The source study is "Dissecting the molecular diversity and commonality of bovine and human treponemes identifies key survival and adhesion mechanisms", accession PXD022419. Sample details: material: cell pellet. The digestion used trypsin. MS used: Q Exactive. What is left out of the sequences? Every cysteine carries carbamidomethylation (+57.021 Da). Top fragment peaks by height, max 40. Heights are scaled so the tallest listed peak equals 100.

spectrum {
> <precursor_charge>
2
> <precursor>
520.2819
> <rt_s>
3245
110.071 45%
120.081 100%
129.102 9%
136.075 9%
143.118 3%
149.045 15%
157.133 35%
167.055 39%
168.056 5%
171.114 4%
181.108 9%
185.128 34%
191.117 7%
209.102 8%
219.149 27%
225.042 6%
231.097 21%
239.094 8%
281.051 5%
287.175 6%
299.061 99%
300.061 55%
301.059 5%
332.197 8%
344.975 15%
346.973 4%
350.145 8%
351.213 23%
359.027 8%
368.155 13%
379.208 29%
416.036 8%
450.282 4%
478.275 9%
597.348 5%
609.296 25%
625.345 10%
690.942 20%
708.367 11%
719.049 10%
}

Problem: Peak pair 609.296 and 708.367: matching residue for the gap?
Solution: Spacing 99.071 -> valine (V), residue mass 99.068.

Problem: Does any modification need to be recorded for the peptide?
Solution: No, none to report.

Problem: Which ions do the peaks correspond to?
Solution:
120.081 Imm-F
110.071 Imm-H
157.133 a2
185.128 b2
379.208 internal GLAH
609.296 y6
231.097 y2
368.155 y3
708.367 y7
350.145 y3-H2O
332.197 b3

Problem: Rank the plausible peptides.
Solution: IAFVGLAHPD
How sure: 0.99
Could also be: none found